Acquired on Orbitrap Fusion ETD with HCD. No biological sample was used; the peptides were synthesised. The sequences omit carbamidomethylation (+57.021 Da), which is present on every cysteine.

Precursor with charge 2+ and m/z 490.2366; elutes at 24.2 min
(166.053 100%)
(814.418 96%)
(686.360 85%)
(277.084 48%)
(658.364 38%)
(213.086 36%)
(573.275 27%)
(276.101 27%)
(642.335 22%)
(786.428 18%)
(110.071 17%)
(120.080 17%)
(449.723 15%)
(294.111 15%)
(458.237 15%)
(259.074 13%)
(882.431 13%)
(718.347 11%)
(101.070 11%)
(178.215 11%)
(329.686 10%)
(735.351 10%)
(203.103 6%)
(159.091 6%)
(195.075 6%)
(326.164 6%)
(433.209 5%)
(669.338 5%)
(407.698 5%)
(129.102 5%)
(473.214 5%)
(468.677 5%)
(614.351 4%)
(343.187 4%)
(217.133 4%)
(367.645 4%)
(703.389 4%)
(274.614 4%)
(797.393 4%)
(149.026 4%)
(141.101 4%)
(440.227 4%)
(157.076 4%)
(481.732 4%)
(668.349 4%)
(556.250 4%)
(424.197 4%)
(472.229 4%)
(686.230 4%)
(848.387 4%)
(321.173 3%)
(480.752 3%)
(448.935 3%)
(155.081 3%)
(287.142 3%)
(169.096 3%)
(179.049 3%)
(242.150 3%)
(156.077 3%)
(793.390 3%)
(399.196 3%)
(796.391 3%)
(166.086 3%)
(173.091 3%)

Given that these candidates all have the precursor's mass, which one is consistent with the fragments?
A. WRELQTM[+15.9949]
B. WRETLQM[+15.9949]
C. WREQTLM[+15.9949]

Option B, WRETLQM[+15.9949]. Count of matched b and y ions: 5 for A, 9 for B and 5 for C.

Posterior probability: 99%
Fragment annotation: 101.07 [immonium Q] | 159.09 [immonium W] | 166.05 [y1] | 242.15 [LQ internal] | 276.10 [y2-H2O] | 277.08 [y2-NH3] | 287.14 [b4++] | 294.11 [y2] | 326.16 [b2-NH3] | 343.19 [b2] | 399.20 [b6-NH3++] | 458.24 [precursor-CH4SO++] | 472.23 [b3] | 556.25 [b4-NH3] | 573.28 [b4] | 658.36 [a5] | 668.35 [b5-H2O] | 669.34 [b5-NH3] | 686.36 [b5] | 786.43 [a6] | 793.39 [y6] | 797.39 [b6-NH3] | 814.42 [b6]